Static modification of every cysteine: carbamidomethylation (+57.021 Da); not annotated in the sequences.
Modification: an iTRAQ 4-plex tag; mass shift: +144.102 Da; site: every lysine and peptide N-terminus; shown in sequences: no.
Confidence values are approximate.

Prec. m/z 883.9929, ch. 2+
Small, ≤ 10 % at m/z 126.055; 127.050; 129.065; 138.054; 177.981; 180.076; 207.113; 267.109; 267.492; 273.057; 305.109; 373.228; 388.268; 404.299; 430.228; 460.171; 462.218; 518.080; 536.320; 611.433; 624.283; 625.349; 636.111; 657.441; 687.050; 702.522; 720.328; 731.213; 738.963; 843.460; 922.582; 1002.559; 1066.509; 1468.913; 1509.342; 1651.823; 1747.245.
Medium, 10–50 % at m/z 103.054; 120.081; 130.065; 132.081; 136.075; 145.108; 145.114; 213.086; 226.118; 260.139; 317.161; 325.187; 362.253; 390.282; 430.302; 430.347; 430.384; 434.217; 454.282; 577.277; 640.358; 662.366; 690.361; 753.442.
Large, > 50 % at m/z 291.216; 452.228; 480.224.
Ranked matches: {"N(deam)GYPIPQVIWYK": "99%"}
Elemental formula: C81[13C]6H127N17[15N]2O20; Calculated mass: 1765.9647 Da; Precursor mass error: +3.7 ppm; Matched intensity: 51%; Bond coverage: 9 of 11; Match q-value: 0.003; Source protein: Cell surface glycoprotein MUC18 (MCAM, P43121); Residues: 165-176; Organism: Homo sapiens; Residues whose order the peaks leave open: P6-V8
Interpreted peaks:
- imm Y, 136.075
- PQ internal, 226.118
- b1+, 260.139
- y1+, 291.216
- b2+, 317.161
- PQV internal, 325.187
- a3+, 452.228
- y2+, 454.282
- b3-H2O+, 462.218
- b3+, 480.224
- b4+, 577.277
- y3+, 640.358
- a5+, 662.366
- b5+, 690.361
- y4+, 753.442

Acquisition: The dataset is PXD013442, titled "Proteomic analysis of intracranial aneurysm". The sample was taken from Homo sapiens. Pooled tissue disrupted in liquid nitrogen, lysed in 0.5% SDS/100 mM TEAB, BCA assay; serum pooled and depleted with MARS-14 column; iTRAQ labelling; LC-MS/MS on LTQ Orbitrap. The proteins had been digested by trypsin. Data were collected with HCD fragmentation on LTQ Orbitrap.